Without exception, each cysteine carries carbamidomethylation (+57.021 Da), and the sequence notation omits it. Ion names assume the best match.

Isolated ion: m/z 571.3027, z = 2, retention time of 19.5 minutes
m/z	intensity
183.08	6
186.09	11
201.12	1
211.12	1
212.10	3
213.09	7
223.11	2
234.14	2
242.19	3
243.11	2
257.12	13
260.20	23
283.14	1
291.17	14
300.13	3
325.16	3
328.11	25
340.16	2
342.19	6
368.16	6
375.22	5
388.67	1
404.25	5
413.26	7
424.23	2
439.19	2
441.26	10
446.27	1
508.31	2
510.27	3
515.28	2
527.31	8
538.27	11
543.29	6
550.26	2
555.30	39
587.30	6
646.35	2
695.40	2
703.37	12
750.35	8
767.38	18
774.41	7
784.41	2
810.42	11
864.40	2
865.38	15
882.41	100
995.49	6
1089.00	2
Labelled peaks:
m/z 186.09: int(AN)
m/z 211.12: b2-NH3
m/z 212.10: int(NP)
m/z 213.09: int(PD)
m/z 242.19: y2-H2O
m/z 260.20: y2
m/z 325.16: b3-NH3
m/z 328.11: int(PDD)
m/z 342.19: b3
m/z 375.22: y3
m/z 413.26: a4
m/z 424.23: b4-NH3
m/z 441.26: b4
m/z 527.31: a5
m/z 538.27: b5-NH3
m/z 555.30: b5
m/z 587.30: y5
m/z 750.35: b7-NH3
m/z 767.38: b7
m/z 864.40: b8-H2O
m/z 865.38: b8-NH3
m/z 882.41: b8
m/z 995.49: b9
Proposed peptide: RANVNPDDLK (confidence 0.99)
Modified residues: none
Molecular formula: C47H80N16O17
Share of listed intensity explained: 74%
Bonds covered: 6 of 9
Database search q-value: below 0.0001
Protein: Trypanin-like protein (LMXM_34_1810, E9B658)
Protein's organism: Leishmania mexicana
Precursor neutral mass: 1140.591 Da
Residues whose order the peaks leave open: R1-N3, P6-D7

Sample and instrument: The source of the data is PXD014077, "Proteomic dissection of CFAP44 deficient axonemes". Species of origin: Leishmania mexicana MHOM/GT/2001/U1103. The sample: strain: MHOM/GT/2001/U1103 Cas9 T7; material: flagellar skeletons (axonemes) of promastigotes; genotype: parental (Cas9 T7); extract: detergent- and salt-insoluble flagellar skeleton fraction. Proteins were subjected to digestion with trypsin. The mass spectrometer used was Q Exactive, with HCD as the fragmentation method.